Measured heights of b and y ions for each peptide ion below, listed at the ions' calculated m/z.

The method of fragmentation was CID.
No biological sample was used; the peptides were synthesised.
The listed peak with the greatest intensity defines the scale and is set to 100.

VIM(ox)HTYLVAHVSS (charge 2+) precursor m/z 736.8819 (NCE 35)
213.160,0.4 = b2
292.150,1.2 = y3
300.161,0.5 = y6(2+)
360.195,4.3 = b3
381.186,0.4 = b6(2+)
429.209,10.4 = y4
438.235,1.1 = y8(2+)
487.262,1.0 = b8(2+)
497.254,3.2 = b4
500.246,20.0 = y5
522.781,1.4 = b9(2+)
557.288,2.3 = y10(2+)
591.310,100.0 = b10(2+)
598.302,9.5 = b5
599.315,15.3 = y6
630.806,23.0 = y11(2+)
640.845,82.5 = b11(2+)
684.361,84.3 = b12(2+)
687.348,10.1 = y12(2+)
712.399,9.1 = y7
761.365,4.7 = b6
874.449,11.4 = b7
875.462,13.3 = y8
973.518,28.8 = b8
976.510,7.6 = y9
1044.555,30.5 = b9
1113.569,10.9 = y10
1181.614,4.0 = b10
1260.604,3.2 = y11
1280.682,2.0 = b11
1367.714,0.2 = b12

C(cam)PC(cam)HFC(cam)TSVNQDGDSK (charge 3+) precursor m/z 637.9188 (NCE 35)
234.145,15.6 = y2
258.091,2.6 = b2
261.114,1.0 = y5(2+)
278.094,1.2 = b4(2+)
325.143,1.6 = y6(2+)
349.172,2.2 = y3
351.628,6.9 = b5(2+)
382.164,8.6 = y7(2+)
406.193,10.4 = y4
418.121,3.3 = b3
431.643,16.5 = b6(2+)
431.699,16.5 = y8(2+)
475.215,4.2 = y9(2+)
482.167,12.8 = b7(2+)
521.220,30.3 = y5
525.683,22.4 = b8(2+)
525.739,22.4 = y10(2+)
555.180,15.6 = b4
575.217,18.8 = b9(2+)
605.754,33.9 = y11(2+)
632.239,7.0 = b10(2+)
649.279,11.8 = y6
679.288,8.6 = y12(2+)
696.268,15.0 = b11(2+)
702.249,10.9 = b5
753.782,13.3 = b12(2+)
763.322,100.0 = y7
827.833,10.6 = y14(2+)
839.806,34.7 = b14(2+)
862.279,33.9 = b6
862.390,33.9 = y8
876.359,3.6 = y15(2+)
883.322,4.1 = b15(2+)
949.422,21.6 = y9
963.327,6.2 = b7
1050.359,24.5 = b8
1050.470,24.5 = y10
1149.427,9.8 = b9
1210.500,2.5 = y11
1263.470,1.3 = b10
1357.569,0.3 = y12
1563.577,0.1 = b13

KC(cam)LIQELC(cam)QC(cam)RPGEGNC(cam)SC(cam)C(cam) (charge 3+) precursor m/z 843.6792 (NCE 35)
258.154,0.2 = b4(2+)
289.133,0.7 = b2
322.183,1.0 = b5(2+)
339.079,6.5 = y2
402.217,1.4 = b3
426.111,5.5 = y3
443.247,0.5 = b7(2+)
515.301,3.2 = b4
523.262,1.3 = b8(2+)
586.142,6.0 = y4
587.291,2.4 = b9(2+)
598.716,1.8 = y10(2+)
643.360,3.2 = b5
667.307,4.3 = b10(2+)
678.731,4.9 = y11(2+)
700.185,4.9 = y5
742.760,6.8 = y12(2+)
745.357,100.0 = b11(2+)
757.206,10.3 = y6
772.402,7.0 = b6
793.884,8.1 = b12(2+)
822.394,16.1 = b13(2+)
822.776,16.1 = y13(2+)
879.318,5.8 = y14(2+)
885.486,7.3 = b7
886.916,44.5 = b14(2+)
915.426,7.6 = b15(2+)
943.839,5.2 = y15(2+)
972.448,30.5 = b16(2+)
1007.868,11.7 = y16(2+)
1040.323,34.6 = y9
1045.517,5.2 = b8
1052.463,33.1 = b17(2+)
1064.410,3.7 = y17(2+)
1095.979,43.6 = b18(2+)
1120.952,2.6 = y18(2+)
1173.575,2.9 = b9
1175.995,68.1 = b19(2+)
1196.424,5.0 = y10
1200.968,2.2 = y19(2+)
1333.606,1.6 = b10
1356.455,2.2 = y11
1484.513,1.1 = y12
1489.707,0.2 = b11
1586.760,0.1 = b12
1643.781,0.1 = b13
1644.544,0.4 = y13
1772.824,0.1 = b14

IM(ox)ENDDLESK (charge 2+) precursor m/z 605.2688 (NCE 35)
234.145,11.9 = y2
261.127,14.2 = b2
363.187,4.8 = y3
390.169,4.5 = b3
410.688,0.3 = y7(2+)
475.209,0.5 = y8(2+)
476.271,11.2 = y4
504.212,3.1 = b4
548.727,39.2 = y9(2+)
591.298,9.9 = y5
619.239,4.2 = b5
706.325,9.3 = y6
734.266,7.3 = b6
820.368,19.3 = y7
847.350,3.0 = b7
949.411,100.0 = y8
976.393,7.0 = b8
1063.425,1.2 = b9
1096.446,8.0 = y9